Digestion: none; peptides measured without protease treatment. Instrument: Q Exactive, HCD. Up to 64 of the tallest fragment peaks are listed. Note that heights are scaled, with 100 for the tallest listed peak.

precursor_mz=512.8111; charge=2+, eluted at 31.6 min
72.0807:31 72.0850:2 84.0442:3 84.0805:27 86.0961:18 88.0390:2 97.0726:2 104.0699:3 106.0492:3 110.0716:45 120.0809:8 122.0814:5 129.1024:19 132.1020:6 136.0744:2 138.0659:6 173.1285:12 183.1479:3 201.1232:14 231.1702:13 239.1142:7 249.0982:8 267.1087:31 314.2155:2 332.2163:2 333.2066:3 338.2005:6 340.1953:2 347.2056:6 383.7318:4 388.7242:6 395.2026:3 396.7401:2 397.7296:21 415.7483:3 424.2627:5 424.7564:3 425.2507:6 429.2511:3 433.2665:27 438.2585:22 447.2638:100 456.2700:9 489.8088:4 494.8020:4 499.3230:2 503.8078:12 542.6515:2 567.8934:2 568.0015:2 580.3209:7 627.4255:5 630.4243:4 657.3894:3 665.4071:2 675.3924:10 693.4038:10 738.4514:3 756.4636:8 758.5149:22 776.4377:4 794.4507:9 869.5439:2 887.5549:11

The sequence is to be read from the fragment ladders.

For precursor m/z 512.8111 and charge 2+: neutral mass 1023.608 Da.

Here is the y series, read from the C-terminus and starting from water plus a proton (19.018):
y1 132.1020: +113.0842 = L/I
y2 231.1702: +99.0682 = V
y3 332.2163: +101.0461 = T
y? 630.4243: +298.2080 = an open gap
y? 758.5149: +128.0906 = K
y? 887.5549: +129.0400 = E
The gap from the last y ion to the whole peptide (MH+) is 137.06, which corresponds to H

b ions read from the N-terminal end; the starting point is a proton (1.007):
b2 267.1087: +266.1014 = possibly E + H (order not shown)
b3 395.2026: +128.0939 = K
b5 580.3209: +185.1183 = possibly G + K (order not shown)
b6 693.4038: +113.0829 = L/I
b7 794.4507: +101.0469 = T
Beyond the last b ion, up to the whole peptide (MH+, less water): 212.15 = possibly L/I + V (order not shown)

So far the sequence reads HEK(185.1183 Da)LTVL, with masses in place of the unread parts. L = Leu or Ile.

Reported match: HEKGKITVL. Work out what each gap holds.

- GK: calculated 185.116, observed 185.1183
The whole peptide comes to 1023.608 Da, against 1023.608 measured.

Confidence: 99%
What each peak is:
72.0807  V immonium
84.0442  E-H2O immonium
84.0805  K-NH3 immonium
86.0961  L/I immonium
110.0716  H immonium
132.1020  y1
173.1285  internal-TV-CO
201.1232  internal-TV
231.1702  y2
239.1142  a2
249.0982  b2-H2O
267.1087  b2
332.2163  y3
338.2005  b6-H2O²⁺
347.2056  b6²⁺
388.7242  b7-H2O²⁺
395.2026  b3
397.7296  b7²⁺
438.2585  b8-H2O²⁺
447.2638  b8²⁺
503.8078  precursor-H2O²⁺
580.3209  b5
630.4243  y6
665.4071  a6
675.3924  b6-H2O
693.4038  b6
758.5149  y7
776.4377  b7-H2O
794.4507  b7
869.5439  y8-H2O
887.5549  y8